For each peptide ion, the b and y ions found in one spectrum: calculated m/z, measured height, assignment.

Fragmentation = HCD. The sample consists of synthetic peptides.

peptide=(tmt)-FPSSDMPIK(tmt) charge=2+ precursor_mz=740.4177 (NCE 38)
(376.2757, 85) [y1+]
(377.2386, 100) [b1+]
(474.2914, 4) [b2+]
(489.3598, 7) [y2+]
(552.3021, 3) [y8++]
(561.3234, 5) [b3+]
(586.4125, 79) [y3+]
(648.3555, 3) [b4+]
(717.4531, 50) [y4+]
(763.3824, 51) [b5+]
(832.4800, 5) [y5+]
(894.4229, 14) [b6+]
(919.5120, 6) [y6+]
(991.4756, 3) [b7+]
(1006.5441, 6) [y7+]
(1103.5968, 42) [y8+]

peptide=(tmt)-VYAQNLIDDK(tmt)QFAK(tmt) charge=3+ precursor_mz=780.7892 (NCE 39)
(329.2386, 94) [b1+]
(376.2757, 68) [y1+]
(447.3128, 36) [y2+]
(492.3019, 55) [b2+]
(540.3525, 100) [y5++]
(563.3391, 36) [b3+]
(594.3813, 32) [y3+]
(597.8660, 70) [y6++]
(655.3795, 13) [y7++]
(691.3976, 30) [b4+]
(711.9215, 13) [y8++]
(722.4398, 19) [y4+]
(768.4635, 9) [y9++]
(805.4406, 36) [b5+]
(809.9639, 6) [b10++]
(825.4850, 9) [y10++]
(873.9932, 13) [b11++]
(889.5143, 6) [y11++]
(918.5247, 19) [b6+]
(925.0328, 15) [y12++]
(947.5273, 4) [b12++]
(1006.5645, 15) [y13++]
(1031.6086, 9) [b7+]
(1079.6978, 6) [y5+]
(1146.6356, 15) [b8+]
(1194.7247, 6) [y6+]
(1261.6626, 11) [b9+]
(1309.7516, 4) [y7+]
(1422.8357, 4) [y8+]

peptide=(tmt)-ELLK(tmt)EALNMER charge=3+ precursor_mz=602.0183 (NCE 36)
(175.1190, 59) [y1+]
(304.1616, 3) [y2+]
(359.2128, 23) [b1+]
(435.2020, 3) [y3+]
(471.8231, 20) [b4++]
(472.2969, 16) [b2+]
(536.3444, 46) [b5++]
(549.2449, 6) [y4+]
(571.8629, 51) [b6++]
(585.3809, 20) [b3+]
(610.3370, 13) [y8++]
(628.4049, 39) [b7++]
(662.3290, 10) [y5+]
(666.8790, 20) [y9++]
(685.4264, 100) [b8++]
(723.4210, 43) [y10++]
(733.3661, 23) [y6+]
(750.9467, 26) [b9++]
(815.4680, 65) [b10++]
(862.4088, 13) [y7+]
(1071.6814, 3) [b5+]
(1219.6666, 3) [y8+]

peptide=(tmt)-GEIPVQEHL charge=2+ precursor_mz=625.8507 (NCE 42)
(269.1608, 39) [y2+]
(287.1917, 5) [b1+]
(398.2034, 3) [y3+]
(416.2343, 81) [b2+]
(526.2620, 1) [y4+]
(529.3184, 100) [b3+]
(626.3711, 18) [b4+]
(722.3832, 2) [y6+]
(725.4395, 26) [b5+]
(853.4981, 12) [b6+]
(982.5406, 6) [b7+]

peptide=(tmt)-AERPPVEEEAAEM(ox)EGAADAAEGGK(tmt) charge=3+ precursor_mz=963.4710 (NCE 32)
(301.2073, 5) [b1+]
(376.2757, 23) [y1+]
(430.2499, 7) [b2+]
(433.2972, 19) [y2+]
(440.2661, 2) [b6++]
(490.3187, 100) [y3+]
(504.7874, 14) [b7++]
(538.2827, 2) [y10++]
(569.3087, 13) [b8++]
(586.3510, 15) [b3+]
(619.3613, 71) [y4+]
(633.8300, 26) [b9++]
(669.3486, 24) [b10++]
(676.3217, 2) [y12++]
(690.3984, 72) [y5+]
(704.8671, 37) [b11++]
(761.4355, 91) [y6+]
(769.3884, 78) [b12++]
(842.9061, 24) [b13++]
(876.4624, 76) [y7+]
(879.5250, 4) [b6+]
(907.4274, 31) [b14++]
(935.9382, 27) [b15++]
(947.4995, 64) [y8+]
(971.4567, 32) [b16++]
(1006.9753, 21) [b17++]
(1008.5676, 8) [b7+]
(1018.5367, 18) [y9+]
(1064.4888, 44) [b18++]
(1075.5581, 41) [y10+]
(1100.0073, 14) [b19++]
(1135.5259, 9) [b20++]
(1137.6101, 4) [b8+]
(1200.0471, 6) [b21++]
(1204.6007, 18) [y11+]
(1266.6527, 10) [b9+]
(1337.6898, 7) [b10+]
(1351.6361, 6) [y12+]
(1408.7269, 11) [b11+]
(1537.7695, 13) [b12+]
(1551.7158, 3) [y14+]

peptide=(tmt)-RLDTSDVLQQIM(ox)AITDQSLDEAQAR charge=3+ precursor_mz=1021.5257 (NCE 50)
(175.1190, 26) [y1+]
(193.6393, 3) [b1++]
(246.1561, 7) [y2+]
(307.6948, 23) [b3++]
(358.2186, 2) [b4++]
(374.2146, 4) [y3+]
(386.2713, 14) [b1+]
(401.7346, 5) [b5++]
(445.2518, 17) [y4+]
(459.2481, 100) [b6++]
(499.3554, 4) [b2+]
(508.7823, 15) [b7++]
(565.3243, 7) [b8++]
(574.2944, 25) [y5+]
(614.3823, 26) [b3+]
(629.3536, 6) [b9++]
(689.3213, 4) [y6+]
(693.3829, 2) [b10++]
(715.4300, 2) [b4+]
(802.4620, 5) [b5+]
(889.4374, 3) [y8+]
(917.4890, 73) [b6+]
(1016.5574, 14) [b7+]
(1129.6415, 8) [b8+]
(1132.5229, 2) [y10+]
(1233.5706, 2) [y11+]
(1257.7001, 5) [b9+]
(1385.7587, 1) [b10+]

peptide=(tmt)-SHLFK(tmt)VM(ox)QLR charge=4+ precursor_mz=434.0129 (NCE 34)
(175.1190, 9) [y1+]
(227.6342, 23) [b2++]
(284.1762, 15) [b3++]
(288.2030, 3) [y2+]
(317.2022, 13) [b1+]
(331.6863, 2) [y5++]
(357.7104, 6) [b4++]
(357.8954, 34) [b5+++]
(389.5688, 1) [y7+++]
(390.9182, 7) [b6+++]
(416.2616, 11) [y3+]
(427.2635, 4) [y8+++]
(439.9300, 4) [b7+++]
(454.2611, 100) [b2+]
(510.3153, 18) [y6++]
(536.3394, 9) [b5++]
(563.2970, 7) [y4+]
(567.3452, 14) [b3+]
(583.8495, 24) [y7++]
(585.8736, 2) [b6++]
(640.3915, 4) [y8++]
(662.3654, 4) [y5+]
(714.4136, 1) [b4+]

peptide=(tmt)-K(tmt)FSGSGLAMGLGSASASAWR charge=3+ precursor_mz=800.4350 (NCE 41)
(175.1190, 35) [y1+]
(294.2177, 6) [b1++]
(361.1983, 5) [y2+]
(367.7519, 3) [b2++]
(411.2679, 5) [b3++]
(432.2354, 5) [y3+]
(439.7787, 9) [b4++]
(483.2946, 29) [b5++]
(511.8054, 100) [b6++]
(519.2674, 6) [y4+]
(568.3474, 71) [b7++]
(587.4281, 8) [b1+]
(590.3045, 4) [y5+]
(603.8660, 69) [b8++]
(669.3862, 12) [b9++]
(677.3365, 13) [y6+]
(697.8970, 31) [b10++]
(734.4965, 4) [b2+]
(748.3737, 8) [y7+]
(754.4390, 3) [b11++]
(782.9497, 3) [b12++]
(826.4658, 3) [b13++]
(835.4057, 10) [y8+]
(892.4272, 34) [y9+]
(1005.5112, 6) [y10+]
(1022.6035, 14) [b6+]
(1062.5327, 27) [y11+]
(1135.6876, 8) [b7+]
(1193.5731, 9) [y12+]
(1206.7247, 5) [b8+]
(1264.6102, 9) [y13+]